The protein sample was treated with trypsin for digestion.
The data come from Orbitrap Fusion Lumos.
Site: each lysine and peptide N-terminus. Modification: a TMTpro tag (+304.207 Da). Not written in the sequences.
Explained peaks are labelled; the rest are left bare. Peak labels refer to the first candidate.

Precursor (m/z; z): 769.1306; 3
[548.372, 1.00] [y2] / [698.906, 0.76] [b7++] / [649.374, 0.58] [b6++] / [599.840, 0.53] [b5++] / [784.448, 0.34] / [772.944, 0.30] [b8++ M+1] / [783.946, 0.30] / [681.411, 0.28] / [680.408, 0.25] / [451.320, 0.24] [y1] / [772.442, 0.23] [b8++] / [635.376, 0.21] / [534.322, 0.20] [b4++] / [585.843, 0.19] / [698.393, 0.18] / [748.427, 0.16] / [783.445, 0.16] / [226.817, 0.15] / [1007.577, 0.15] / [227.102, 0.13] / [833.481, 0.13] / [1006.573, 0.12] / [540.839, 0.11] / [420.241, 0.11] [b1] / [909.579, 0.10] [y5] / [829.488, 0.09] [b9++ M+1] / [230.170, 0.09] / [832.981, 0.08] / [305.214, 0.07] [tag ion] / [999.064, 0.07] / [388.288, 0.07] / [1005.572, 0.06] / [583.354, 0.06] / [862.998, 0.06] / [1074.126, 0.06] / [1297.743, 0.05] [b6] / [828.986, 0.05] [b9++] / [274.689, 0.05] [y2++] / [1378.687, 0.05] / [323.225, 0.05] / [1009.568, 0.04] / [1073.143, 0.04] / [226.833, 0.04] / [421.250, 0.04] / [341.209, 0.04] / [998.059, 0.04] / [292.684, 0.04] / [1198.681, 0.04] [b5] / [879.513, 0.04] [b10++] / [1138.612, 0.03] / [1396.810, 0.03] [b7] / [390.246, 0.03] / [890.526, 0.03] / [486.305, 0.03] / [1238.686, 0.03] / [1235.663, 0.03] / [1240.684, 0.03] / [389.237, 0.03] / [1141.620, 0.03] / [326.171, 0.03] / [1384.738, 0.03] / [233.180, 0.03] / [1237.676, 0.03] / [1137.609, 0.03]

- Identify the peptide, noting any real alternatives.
  - DKTNMVVFLTPK (0.99)

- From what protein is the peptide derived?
  General secretion pathway protein D (gspD, Q6MMM9), residues 693 to 704.

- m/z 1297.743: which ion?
  Ion b6 is the peak at m/z 1297.743: the first 6 residues (DKTNMV), charge 1+.

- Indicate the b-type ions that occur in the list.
  b1, b4, b5, b6, b7, b8, b9 and b10.

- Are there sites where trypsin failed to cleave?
  The missed-cleavage count is 1, with no cut after K2.